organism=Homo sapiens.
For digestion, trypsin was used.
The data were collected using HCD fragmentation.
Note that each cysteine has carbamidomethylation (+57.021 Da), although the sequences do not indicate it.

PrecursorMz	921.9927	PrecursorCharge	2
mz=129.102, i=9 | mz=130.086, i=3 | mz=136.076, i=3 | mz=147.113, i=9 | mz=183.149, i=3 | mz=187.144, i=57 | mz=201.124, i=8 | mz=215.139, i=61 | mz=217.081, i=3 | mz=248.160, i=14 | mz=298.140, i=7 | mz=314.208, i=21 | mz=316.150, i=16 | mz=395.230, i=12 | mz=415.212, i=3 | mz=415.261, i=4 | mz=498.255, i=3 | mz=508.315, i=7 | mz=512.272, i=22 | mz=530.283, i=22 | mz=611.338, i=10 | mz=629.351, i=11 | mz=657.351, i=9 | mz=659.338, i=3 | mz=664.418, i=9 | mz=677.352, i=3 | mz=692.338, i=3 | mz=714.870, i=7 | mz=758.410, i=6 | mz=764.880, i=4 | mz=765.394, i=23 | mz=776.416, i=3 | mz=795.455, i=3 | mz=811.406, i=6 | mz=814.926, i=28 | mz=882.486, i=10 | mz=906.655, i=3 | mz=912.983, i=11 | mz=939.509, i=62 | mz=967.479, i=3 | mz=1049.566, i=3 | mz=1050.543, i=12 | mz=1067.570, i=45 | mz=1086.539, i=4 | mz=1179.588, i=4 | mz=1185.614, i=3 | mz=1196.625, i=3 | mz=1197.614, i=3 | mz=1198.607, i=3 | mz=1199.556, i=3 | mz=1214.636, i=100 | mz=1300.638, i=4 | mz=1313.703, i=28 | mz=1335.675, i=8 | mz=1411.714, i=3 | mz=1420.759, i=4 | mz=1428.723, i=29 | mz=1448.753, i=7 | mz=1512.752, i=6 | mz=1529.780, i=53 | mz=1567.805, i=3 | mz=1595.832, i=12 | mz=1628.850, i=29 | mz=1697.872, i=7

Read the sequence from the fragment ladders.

The precursor has m/z 921.9927 and charge 2+, which gives a neutral mass of 1841.971 Da.

y series, C-terminal residue first, counted from water plus a proton (19.018):
y1 147.113: +128.095 = K
y2 248.160: +101.047 = T
y3 395.230: +147.070 = F
y4 508.315: +113.085 = L/I
y5 664.418: +156.103 = R
y6 795.455: +131.037 = M
y7 882.486: +87.031 = S
y8 939.509: +57.023 = G
y9 1067.570: +128.061 = Q
y10 1214.636: +147.066 = F
y11 1313.703: +99.067 = V
y12 1428.723: +115.020 = D
y13 1529.780: +101.057 = T
y14 1628.850: +99.070 = V
Subtracting the last y ion from MH+: 214.13 = a gap that may be L/I + T (this step gives no order)

b series read N-terminus first; origin at a proton (1.007):
b2 215.139: +214.132 = a gap that may be L/I + T (this step gives no order)
b3 314.208: +99.069 = V
b5 530.283: +216.075 = a gap that may be D + T, or E + S (this step gives no order)
b6 629.351: +99.068 = V
b7 776.416: +147.065 = F
b? 1335.675: +559.259 = an unassigned stretch
b? 1448.753: +113.078 = L/I
b? 1595.832: +147.079 = F
Final b -> MH+ less water: 229.14 = a gap that may be K + T (this step gives no order)

So far the sequence reads <214.132>VTDVFQGSMRLFTK, with masses in place of the unread parts. L stands for leucine or isoleucine, which have the same mass.

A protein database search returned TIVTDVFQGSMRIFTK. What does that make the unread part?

- TI: calculated 214.132, observed 214.132
The peptide's calculated mass is 1841.971 Da.

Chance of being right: 99%
Peak annotations: [(129.102, "y1-H2O"), (130.086, "y1-NH3"), (147.113, "y1"), (187.144, "a2"), (201.124, "int. VT"), (215.139, "b2"), (217.081, "int. TD"), (248.160, "y2"), (298.140, "int. VTD-H2O"), (314.208, "b3"), (316.150, "int. VTD"), (395.230, "y3"), (508.315, "y4"), (512.272, "b5-H2O"), (530.283, "b5"), (611.338, "b6-H2O"), (629.351, "b6"), (657.351, "y11 2+"), (659.338, "b12-H2O 2+"), (664.418, "y5"), (714.870, "y12 2+"), (758.410, "b7-H2O"), (765.394, "y13 2+"), (776.416, "b7"), (795.455, "y6"), (814.926, "y14 2+"), (882.486, "y7"), (912.983, "precursor-H2O 2+"), (939.509, "y8"), (1049.566, "y9-H2O"), (1050.543, "y9-NH3"), (1067.570, "y9"), (1196.625, "y10-H2O"), (1197.614, "y10-NH3"), (1214.636, "y10"), (1313.703, "y11"), (1335.675, "b12"), (1411.714, "y12-NH3"), (1420.759, "a13"), (1428.723, "y12"), (1448.753, "b13"), (1512.752, "y13-NH3"), (1529.780, "y13"), (1595.832, "b14"), (1628.850, "y14")]